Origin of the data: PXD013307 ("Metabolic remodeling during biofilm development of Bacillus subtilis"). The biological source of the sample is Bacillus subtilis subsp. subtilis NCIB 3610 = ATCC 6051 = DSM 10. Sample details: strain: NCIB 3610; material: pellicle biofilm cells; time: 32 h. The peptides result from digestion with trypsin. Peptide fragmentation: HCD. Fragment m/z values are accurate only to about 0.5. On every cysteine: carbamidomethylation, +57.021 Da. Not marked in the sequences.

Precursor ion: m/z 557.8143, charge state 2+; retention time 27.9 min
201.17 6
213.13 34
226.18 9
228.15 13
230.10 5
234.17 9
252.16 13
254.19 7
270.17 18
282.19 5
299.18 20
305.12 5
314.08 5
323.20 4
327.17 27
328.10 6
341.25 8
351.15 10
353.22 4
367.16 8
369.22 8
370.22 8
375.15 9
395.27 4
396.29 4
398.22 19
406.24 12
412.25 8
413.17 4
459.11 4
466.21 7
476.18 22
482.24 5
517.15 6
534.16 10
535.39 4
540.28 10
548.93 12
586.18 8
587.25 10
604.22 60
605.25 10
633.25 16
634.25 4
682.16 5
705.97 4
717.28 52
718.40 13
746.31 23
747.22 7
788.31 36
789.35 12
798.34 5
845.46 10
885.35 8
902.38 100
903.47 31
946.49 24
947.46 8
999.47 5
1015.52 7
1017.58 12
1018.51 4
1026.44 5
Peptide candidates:
1) VLNAIQTAER (prob. 99%)
PTMs: none | Molecular formula: C47H83N15O16 | Calculated mass: 1113.6142 Da | Species: Bacillus subtilis | Precursor neutral mass: 1113.614 Da
Matched peaks: 213.13 [b2] | 299.18 [a3] | 327.17 [b3] | 375.15 [y3] | 398.22 [b4] | 459.11 [y4-17] | 476.18 [y4] | 548.93 [precursor-18^2] | 586.18 [y5-18] | 587.25 [y5-17] | 604.22 [y5] | 605.25 [y5 iso1] | 717.28 [y6] | 718.40 [y6 iso1] | 788.31 [y7] | 789.35 [y7 iso1] | 885.35 [y8-17] | 902.38 [y8] | 903.47 [y8 iso1] | 1015.52 [y9]